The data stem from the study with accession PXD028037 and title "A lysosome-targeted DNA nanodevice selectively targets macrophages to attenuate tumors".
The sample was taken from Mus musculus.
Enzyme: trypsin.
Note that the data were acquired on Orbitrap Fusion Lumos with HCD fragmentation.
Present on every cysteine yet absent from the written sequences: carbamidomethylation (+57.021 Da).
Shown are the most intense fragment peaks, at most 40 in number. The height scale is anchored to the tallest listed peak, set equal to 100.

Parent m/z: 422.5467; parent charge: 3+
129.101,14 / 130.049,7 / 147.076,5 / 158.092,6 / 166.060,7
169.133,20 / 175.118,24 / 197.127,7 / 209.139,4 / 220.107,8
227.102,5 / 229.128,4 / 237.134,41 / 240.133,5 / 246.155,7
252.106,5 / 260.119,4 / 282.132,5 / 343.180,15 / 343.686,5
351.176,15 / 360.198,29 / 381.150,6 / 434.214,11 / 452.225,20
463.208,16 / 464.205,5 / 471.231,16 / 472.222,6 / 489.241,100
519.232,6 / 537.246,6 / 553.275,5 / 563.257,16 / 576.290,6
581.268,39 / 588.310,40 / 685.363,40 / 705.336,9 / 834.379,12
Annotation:
y1-NH3	158.09
internal PV-CO	169.13
y1	175.12
internal PV	197.13
a2	209.14
internal EP	227.10
y2-NH3	229.13
b2	237.13
y2	246.16
internal HN	252.11
b5-H2O 2+	282.13
y6 2+	343.18
b3	351.18
y3	360.20
b4-H2O	434.21
b4	452.23
y4-H2O	471.23
y4	489.24
a5	553.28
b5-H2O	563.26
b5	581.27
y5	588.31
y6	685.36
Potential peptides:
1. VHNTEPVENAR [0.99]
PTMs: none; Calculated mass: 1264.6160 Da; Mass error: +1.8 ppm; Intensity explained: 79%; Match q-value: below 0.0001; Protein's organism: Mus musculus; Order taken from the database: V1-H2